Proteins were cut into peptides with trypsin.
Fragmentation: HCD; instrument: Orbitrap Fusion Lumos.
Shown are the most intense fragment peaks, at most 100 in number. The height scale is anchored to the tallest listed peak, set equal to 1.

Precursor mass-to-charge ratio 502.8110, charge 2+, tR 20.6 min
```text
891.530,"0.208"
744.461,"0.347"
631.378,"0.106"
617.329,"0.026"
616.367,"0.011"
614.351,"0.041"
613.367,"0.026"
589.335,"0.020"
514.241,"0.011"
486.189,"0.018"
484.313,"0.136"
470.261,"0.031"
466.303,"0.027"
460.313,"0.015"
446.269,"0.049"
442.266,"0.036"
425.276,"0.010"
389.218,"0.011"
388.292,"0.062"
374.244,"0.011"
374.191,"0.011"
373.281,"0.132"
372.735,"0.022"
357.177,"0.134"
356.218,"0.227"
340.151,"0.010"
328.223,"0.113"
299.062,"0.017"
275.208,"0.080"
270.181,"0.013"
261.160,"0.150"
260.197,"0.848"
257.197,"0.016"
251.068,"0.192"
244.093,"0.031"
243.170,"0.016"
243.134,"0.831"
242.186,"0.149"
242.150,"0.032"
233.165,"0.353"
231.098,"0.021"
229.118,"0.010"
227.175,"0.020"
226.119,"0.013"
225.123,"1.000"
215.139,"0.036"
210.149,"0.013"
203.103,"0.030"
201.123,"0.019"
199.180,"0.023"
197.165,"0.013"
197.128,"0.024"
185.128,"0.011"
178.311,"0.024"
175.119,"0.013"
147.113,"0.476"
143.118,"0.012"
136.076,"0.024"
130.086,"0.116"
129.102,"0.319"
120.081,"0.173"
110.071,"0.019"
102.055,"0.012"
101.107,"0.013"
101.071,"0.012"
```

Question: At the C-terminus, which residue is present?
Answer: Lysine, symbol K.

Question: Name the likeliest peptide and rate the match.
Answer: IIKEFINK - strong; IFLQDIKK - very weak
The evidence is split between these peptides.

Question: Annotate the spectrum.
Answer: {"147.113": "y1", "744.461": "b6", "129.102": "y1-H2O", "891.530": "y7", "120.081": "imm(F)", "261.160": "y2", "484.313": "b4", "130.086": "y1-NH3", "631.378": "b5", "446.269": "y7 2+", "614.351": "b5-NH3", "466.303": "b4-H2O", "613.367": "b5-H2O", "199.180": "a2", "372.735": "b6 2+", "227.175": "b2", "101.107": "imm(K)", "102.055": "imm(E)", "374.244": "y3"}

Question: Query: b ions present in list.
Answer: b2, b4, b5 and b6.

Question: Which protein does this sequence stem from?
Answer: Solute carrier family 2, facilitated glucose transporter member 14 (SLC2A14, Q8TDB8), residues 61 to 68 (shared; other genes: 1).